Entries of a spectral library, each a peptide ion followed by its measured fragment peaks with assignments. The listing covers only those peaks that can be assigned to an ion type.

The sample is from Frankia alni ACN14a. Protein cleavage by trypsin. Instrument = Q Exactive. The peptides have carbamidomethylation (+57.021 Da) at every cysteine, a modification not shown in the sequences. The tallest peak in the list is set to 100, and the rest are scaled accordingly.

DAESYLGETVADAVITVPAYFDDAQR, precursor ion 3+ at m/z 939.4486
- 197.129, 3 (int. VP)
- 201.087, 2 (int. AE)
- 213.160, 2 (int. VI)
- 286.139, 3 (int. VAD)
- 288.119, 2 (a3)
- 316.114, 6 (b3)
- 332.160, 4 (int. PAY)
- 357.179, 2 (int. VADA)
- 374.215, 9 (y3)
- 385.135, 6 (b4-H2O)
- 403.146, 4 (b4)
- 489.241, 9 (y4)
- 541.749, 8 (y9²⁺)
- 548.198, 7 (b5-H2O)
- 566.210, 3 (b5)
- 604.267, 3 (y5)
- 661.280, 3 (b6-H2O)
- 679.293, 5 (b6)
- 751.336, 6 (y6)
- 914.399, 8 (y7)
- 948.389, 3 (b9-H2O)
- 985.438, 6 (y8)
- 1047.461, 3 (b10-H2O)
- 1065.469, 4 (b10)
- 1082.491, 100 (y9)
- 1181.562, 6 (y10)
- 1282.609, 11 (y11)
- 1304.561, 3 (b13-H2O)
- 1322.579, 4 (b13)
- 1395.693, 6 (y12)
Estimated confidence: very high

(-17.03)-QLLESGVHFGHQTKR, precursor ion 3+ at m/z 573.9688
- 175.119, 41 (y1)
- 197.128, 22 (a2)
- 199.071, 6 (int. ES-H2O)
- 215.139, 14 (int. LE-CO)
- 217.082, 5 (int. ES)
- 225.123, 5 (b2)
- 243.134, 22 (int. LE)
- 285.134, 5 (int. HF)
- 294.154, 5 (int. GVH)
- 310.213, 7 (a3)
- 338.208, 15 (b3)
- 381.187, 8 (int. SGVH)
- 404.261, 6 (y3)
- 437.238, 10 (y7²⁺)
- 499.267, 5 (y13³⁺)
- 505.767, 41 (y8²⁺)
- 532.319, 9 (y4)
- 583.812, 29 (y10²⁺)
- 618.326, 5 (y11-H2O²⁺)
- 618.820, 7 (y11-NH3²⁺)
- 627.329, 100 (y11²⁺)
- 669.381, 6 (y5)
- 682.844, 43 (y12-H2O²⁺)
- 691.850, 55 (y12²⁺)
- 726.402, 31 (y6)
- 748.392, 15 (y13²⁺)
- 873.470, 32 (y7)
- 1010.531, 11 (y8)
Estimated confidence: very high

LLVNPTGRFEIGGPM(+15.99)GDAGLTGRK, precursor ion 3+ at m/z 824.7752
- 171.113, 5 (int. IG)
- 199.180, 77 (a2)
- 214.119, 13 (int. VN)
- 227.176, 100 (b2)
- 228.133, 6 (int. IGG)
- 326.243, 14 (b3)
- 351.716, 5 (y7²⁺)
- 461.287, 6 (y4)
- 527.785, 9 (y11-CH4SO²⁺)
- 559.788, 21 (y11²⁺)
- 588.295, 11 (y12²⁺)
- 616.809, 19 (y13²⁺)
- 631.387, 17 (y6)
- 673.339, 5 (y14²⁺)
- 702.431, 43 (y7)
- 716.360, 12 (y21³⁺)
- 817.456, 6 (y8)
- 874.476, 19 (y9)
- 917.965, 9 (y18²⁺)
- 968.490, 10 (y19²⁺)
- 985.019, 60 (y20-CH4SO²⁺)
- 1008.507, 10 (y20-NH3²⁺)
- 1017.017, 86 (y20²⁺)
- 1042.033, 41 (y21-CH4SO²⁺)
- 1065.524, 6 (y21-NH3²⁺)
- 1074.041, 62 (y21²⁺)
- 1091.569, 34 (y22-CH4SO²⁺)
- 1123.576, 37 (y22²⁺)
- 1240.704, 12 (b11)
- 1297.720, 12 (b12)
- 1354.744, 15 (b13)
Estimated confidence: very high